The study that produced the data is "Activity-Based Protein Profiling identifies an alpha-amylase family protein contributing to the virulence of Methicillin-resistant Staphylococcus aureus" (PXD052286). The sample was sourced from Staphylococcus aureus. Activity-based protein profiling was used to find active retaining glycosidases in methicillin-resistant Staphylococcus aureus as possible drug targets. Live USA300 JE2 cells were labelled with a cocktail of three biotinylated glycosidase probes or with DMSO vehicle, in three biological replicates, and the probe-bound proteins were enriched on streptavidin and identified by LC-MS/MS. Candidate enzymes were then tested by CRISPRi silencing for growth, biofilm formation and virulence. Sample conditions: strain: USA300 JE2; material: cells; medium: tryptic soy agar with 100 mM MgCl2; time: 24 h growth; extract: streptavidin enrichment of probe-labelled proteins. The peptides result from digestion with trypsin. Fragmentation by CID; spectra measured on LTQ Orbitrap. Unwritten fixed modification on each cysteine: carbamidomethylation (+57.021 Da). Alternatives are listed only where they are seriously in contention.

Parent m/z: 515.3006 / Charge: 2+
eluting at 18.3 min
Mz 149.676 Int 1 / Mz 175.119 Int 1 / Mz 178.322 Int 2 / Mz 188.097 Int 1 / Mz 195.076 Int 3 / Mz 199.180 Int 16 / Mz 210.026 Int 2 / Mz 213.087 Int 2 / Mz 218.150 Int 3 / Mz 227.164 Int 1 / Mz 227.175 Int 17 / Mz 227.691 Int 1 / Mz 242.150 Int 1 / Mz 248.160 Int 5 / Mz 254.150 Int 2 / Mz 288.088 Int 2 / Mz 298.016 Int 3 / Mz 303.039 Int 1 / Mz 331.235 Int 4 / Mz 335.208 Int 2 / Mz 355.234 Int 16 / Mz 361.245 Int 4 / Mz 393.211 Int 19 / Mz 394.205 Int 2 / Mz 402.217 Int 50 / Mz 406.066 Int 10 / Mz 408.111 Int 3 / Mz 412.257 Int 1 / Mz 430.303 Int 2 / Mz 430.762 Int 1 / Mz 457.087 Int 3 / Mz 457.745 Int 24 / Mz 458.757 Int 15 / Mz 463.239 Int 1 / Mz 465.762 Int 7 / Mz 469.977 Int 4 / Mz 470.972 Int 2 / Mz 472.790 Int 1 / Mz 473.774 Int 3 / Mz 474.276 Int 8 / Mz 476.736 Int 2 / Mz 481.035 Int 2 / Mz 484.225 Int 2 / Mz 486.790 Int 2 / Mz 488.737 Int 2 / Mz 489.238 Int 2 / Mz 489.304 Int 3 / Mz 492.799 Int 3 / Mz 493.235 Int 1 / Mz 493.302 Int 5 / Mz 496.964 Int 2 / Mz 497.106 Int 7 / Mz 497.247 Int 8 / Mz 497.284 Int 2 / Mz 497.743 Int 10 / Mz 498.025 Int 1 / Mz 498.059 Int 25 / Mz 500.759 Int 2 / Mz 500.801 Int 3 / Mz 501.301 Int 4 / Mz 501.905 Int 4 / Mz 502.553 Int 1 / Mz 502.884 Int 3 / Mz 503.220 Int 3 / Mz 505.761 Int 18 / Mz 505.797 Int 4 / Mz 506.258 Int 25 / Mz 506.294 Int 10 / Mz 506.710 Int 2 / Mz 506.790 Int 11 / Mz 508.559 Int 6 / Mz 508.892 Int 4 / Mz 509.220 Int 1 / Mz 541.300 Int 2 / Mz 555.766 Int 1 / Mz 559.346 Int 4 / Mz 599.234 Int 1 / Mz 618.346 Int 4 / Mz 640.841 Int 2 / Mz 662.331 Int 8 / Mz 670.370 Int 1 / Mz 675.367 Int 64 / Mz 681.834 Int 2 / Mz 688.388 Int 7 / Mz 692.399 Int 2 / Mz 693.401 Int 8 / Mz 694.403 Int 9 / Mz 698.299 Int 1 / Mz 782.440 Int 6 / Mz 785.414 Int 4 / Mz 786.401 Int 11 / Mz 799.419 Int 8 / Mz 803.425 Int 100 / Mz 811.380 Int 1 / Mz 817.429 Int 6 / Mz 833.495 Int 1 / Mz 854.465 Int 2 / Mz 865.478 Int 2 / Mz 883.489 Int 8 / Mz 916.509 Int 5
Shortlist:
- ILQGEQLTK (confident)
Modified residues: none | Elemental formula: C45H80N12O15 | Calculated mass: 1028.5866 Da | Precursor mass error: +0.0 ppm | Explained intensity: 53% | Backbone bonds with an ion: 8 of 8 | Source protein: Biotin synthase (bioB, Q99RK7) | Position in protein: 7-15 | Observed mass: 1028.587 Da | Order not shown by the fragments: none
Annotation: 199.180 is a2, 227.175 is b2, 242.150 is int LQ, 248.160 is y2, 355.234 is b3, 361.245 is y3, 393.211 is y7-H2O²⁺, 402.217 is y7²⁺, 412.257 is b4, 458.757 is y8²⁺, 489.304 is y4, 506.294 is prec-H2O²⁺, 506.790 is prec-NH3²⁺, 541.300 is b5, 618.346 is y5, 675.367 is y6, 782.440 is b7, 785.414 is y7-H2O, 786.401 is y7-NH3, 803.425 is y7, 865.478 is b8-H2O, 883.489 is b8, 916.509 is y8